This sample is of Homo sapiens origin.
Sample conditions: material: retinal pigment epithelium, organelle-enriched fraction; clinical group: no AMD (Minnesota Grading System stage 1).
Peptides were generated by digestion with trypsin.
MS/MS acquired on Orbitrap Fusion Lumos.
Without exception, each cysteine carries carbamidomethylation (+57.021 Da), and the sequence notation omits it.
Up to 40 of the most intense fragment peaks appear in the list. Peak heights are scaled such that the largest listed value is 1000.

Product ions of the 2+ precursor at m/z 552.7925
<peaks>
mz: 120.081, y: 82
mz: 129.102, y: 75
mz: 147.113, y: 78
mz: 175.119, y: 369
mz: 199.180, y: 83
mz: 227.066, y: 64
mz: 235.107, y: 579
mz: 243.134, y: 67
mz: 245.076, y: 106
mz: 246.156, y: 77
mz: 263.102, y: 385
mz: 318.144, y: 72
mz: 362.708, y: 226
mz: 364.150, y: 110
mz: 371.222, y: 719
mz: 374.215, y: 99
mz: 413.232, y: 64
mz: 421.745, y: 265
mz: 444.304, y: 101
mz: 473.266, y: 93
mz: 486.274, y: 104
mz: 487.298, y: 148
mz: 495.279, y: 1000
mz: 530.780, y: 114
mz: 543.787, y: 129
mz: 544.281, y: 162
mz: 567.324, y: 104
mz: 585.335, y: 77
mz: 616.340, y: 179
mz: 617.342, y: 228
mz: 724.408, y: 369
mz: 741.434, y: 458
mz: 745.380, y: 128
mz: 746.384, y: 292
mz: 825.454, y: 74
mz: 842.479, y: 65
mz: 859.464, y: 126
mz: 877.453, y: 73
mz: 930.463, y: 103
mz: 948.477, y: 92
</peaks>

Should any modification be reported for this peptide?
No, none.

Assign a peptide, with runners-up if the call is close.
DFTPAELRR - very high, 99%

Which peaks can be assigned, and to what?
imm F 120.081, y1 175.119, a2 235.107, internal EL 243.134, b2 263.102, y6-NH3^2+ 362.708, b3 364.150, y6^2+ 371.222, y7-NH3^2+ 413.232, y7^2+ 421.745, y3 444.304, y8-H2O^2+ 486.274, y8^2+ 495.279, p-H2O^2+ 543.787, p-NH3^2+ 544.281, internal PAELR 567.324, y6-NH3 724.408, y6 741.434, y7-NH3 825.454, y7 842.479, b8 930.463
Likely also present: EDLEELQAR [z=2] - b2 245.076, y2 246.156, y3 374.215, y4 487.298, y5 616.340, y6 745.380